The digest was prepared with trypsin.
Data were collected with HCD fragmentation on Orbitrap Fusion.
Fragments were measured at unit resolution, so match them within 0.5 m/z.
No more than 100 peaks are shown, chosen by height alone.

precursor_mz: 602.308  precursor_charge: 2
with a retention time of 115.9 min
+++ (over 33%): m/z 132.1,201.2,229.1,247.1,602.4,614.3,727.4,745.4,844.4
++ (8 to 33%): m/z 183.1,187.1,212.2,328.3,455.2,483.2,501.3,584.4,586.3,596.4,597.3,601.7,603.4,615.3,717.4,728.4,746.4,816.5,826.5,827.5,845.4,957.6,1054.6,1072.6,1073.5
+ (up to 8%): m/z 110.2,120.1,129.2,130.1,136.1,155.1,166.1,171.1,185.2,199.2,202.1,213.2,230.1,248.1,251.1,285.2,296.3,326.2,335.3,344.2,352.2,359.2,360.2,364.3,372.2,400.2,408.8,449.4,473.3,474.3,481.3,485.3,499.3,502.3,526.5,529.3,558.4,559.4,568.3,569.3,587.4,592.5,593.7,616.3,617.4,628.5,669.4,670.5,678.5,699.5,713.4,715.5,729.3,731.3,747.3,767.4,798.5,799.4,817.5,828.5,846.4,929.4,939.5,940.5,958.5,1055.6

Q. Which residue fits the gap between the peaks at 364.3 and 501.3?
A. The observed gap, 137.0, agrees with the residue mass of histidine (H), 137.1.

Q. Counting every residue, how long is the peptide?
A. It contains 10 residues.

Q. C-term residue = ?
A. L/I = leucine or isoleucine.

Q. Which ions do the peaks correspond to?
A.
132.1 → y_1 +L
247.1 → y_2 +D
360.2 → y_3 +L
364.3 → b_3 +ESF
501.3 → b_4 +H
614.3 → b_5 +L
745.4 → b_6 +M
844.4 → b_7 +V
957.6 → b_8 +L
1072.6 → b_9 +D
229.1 → y_2-H2O
199.2 → b_2-H2O
483.2 → b_4-H2O
596.4 → b_5-H2O
727.4 → b_6-H2O
826.5 → b_7-H2O
939.5 → b_8-H2O
1054.6 → b_9-H2O
473.3 → a_4
586.3 → a_5
717.4 → a_6
816.5 → a_7
110.2 → immonium H
120.1 → immonium F
502.3 → b_4 isotope
597.3 → b_5-H2O isotope
615.3 → b_5 isotope
728.4 → b_6-H2O isotope
746.4 → b_6 isotope
827.5 → b_7-H2O isotope
845.4 → b_7 isotope
940.5 → b_8-H2O isotope
958.5 → b_8 isotope
1073.5 → b_9 isotope

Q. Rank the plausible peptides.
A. ESFHLMVLDL
How sure: 99%

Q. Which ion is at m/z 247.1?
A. mz=247.1; ion=y_2; description=the last 2 residues (DL), charge 1+

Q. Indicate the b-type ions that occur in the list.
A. b3, b4, b5, b6, b7, b8 and b9.